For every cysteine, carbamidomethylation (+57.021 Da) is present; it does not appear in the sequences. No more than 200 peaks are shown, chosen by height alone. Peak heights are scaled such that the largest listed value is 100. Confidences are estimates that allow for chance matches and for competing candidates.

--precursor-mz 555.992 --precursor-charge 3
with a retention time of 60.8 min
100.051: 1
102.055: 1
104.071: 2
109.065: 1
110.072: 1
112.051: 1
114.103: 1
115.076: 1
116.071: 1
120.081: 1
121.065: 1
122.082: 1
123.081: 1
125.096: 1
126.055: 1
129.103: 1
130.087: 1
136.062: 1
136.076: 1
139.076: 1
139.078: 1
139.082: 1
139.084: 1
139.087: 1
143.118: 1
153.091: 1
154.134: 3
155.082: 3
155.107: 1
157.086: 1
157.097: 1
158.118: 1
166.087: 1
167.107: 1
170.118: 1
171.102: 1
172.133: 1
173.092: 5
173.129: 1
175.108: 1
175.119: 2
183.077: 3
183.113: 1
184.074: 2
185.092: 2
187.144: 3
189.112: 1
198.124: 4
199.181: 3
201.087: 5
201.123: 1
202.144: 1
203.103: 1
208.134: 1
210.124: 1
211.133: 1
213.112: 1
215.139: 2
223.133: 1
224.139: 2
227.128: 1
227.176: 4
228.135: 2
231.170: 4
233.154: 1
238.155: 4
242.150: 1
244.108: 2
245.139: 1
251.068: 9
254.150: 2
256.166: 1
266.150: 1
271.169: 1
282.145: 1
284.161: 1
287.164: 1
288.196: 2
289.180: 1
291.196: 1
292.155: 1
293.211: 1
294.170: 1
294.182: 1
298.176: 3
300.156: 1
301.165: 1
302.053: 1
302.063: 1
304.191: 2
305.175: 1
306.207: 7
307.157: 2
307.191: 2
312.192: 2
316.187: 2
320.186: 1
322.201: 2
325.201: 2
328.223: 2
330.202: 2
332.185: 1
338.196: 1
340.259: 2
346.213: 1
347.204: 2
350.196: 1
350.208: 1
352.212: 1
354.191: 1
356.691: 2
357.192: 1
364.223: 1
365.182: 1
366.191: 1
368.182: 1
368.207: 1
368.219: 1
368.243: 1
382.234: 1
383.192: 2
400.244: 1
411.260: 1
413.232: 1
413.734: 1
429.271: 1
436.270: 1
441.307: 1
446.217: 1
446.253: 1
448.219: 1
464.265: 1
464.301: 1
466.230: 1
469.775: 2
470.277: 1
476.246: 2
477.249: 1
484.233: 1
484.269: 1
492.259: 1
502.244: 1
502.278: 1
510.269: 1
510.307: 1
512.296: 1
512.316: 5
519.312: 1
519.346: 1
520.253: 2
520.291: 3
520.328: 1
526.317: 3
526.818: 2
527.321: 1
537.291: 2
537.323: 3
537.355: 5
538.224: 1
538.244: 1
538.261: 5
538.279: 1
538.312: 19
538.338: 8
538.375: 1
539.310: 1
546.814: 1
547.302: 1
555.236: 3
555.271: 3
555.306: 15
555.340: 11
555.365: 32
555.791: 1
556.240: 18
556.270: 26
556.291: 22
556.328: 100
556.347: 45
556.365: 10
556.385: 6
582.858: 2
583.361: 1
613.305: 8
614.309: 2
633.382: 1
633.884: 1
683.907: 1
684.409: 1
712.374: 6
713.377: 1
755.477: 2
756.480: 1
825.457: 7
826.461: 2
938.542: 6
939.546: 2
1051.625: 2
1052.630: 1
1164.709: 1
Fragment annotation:
m/z 102.055: a1
m/z 110.072: imm. H
m/z 173.092: a2
m/z 175.119: y1
m/z 183.077: b2-18
m/z 201.087: b2
m/z 282.145: b3-18
m/z 298.176: int(TTL-18)
m/z 300.156: b3
m/z 307.157: y5^2
m/z 316.187: int(TTL)
m/z 328.223: int(TLL)
m/z 340.259: int(LLL)
m/z 347.204: y3
m/z 356.691: y6^2
m/z 357.192: y6^2 M+1
m/z 383.192: b4-18
m/z 413.232: y7^2
m/z 413.734: y7^2 M+1
m/z 429.271: int(TTLL)
m/z 441.307: int(TLLL)
m/z 469.775: y8^2
m/z 470.277: y8^2 M+1
m/z 476.246: y4
m/z 477.249: y4 M+1
m/z 526.317: y9^2
m/z 526.818: y9^2 M+1
m/z 527.321: y9^2 M+2
m/z 582.858: y10^2
m/z 583.361: y10^2 M+1
m/z 613.305: y5
m/z 614.309: y5 M+1
m/z 633.382: y11^2
m/z 633.884: y11^2 M+1
m/z 683.907: y12^2
m/z 684.409: y12^2 M+1
m/z 712.374: y6
m/z 713.377: y6 M+1
m/z 825.457: y7
m/z 826.461: y7 M+1
m/z 938.542: y8
m/z 939.546: y8 M+1
m/z 1051.625: y9
m/z 1052.630: y9 M+1
m/z 1164.709: y10
Top candidate: EAVTTLLLLVHEATR
Est. probability: 0.99
Monoisotopic mass: 1664.9461 Da | Backbone bonds with an ion: 12 of 14 | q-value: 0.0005 | Source protein: rRNA N-glycosylase (CFC21_080469, A0A9R1I285) | Residues: 164-178 | Protein's organism: Triticum aestivum | Residues whose order the peaks leave open: E1-A2, A13-T14

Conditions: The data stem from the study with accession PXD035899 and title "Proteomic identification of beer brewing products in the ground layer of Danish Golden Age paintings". Recorded for this sample: material: painting ground layer (canvas). Peptides were generated by digestion with trypsin. Measured on Q Exactive HF (HCD).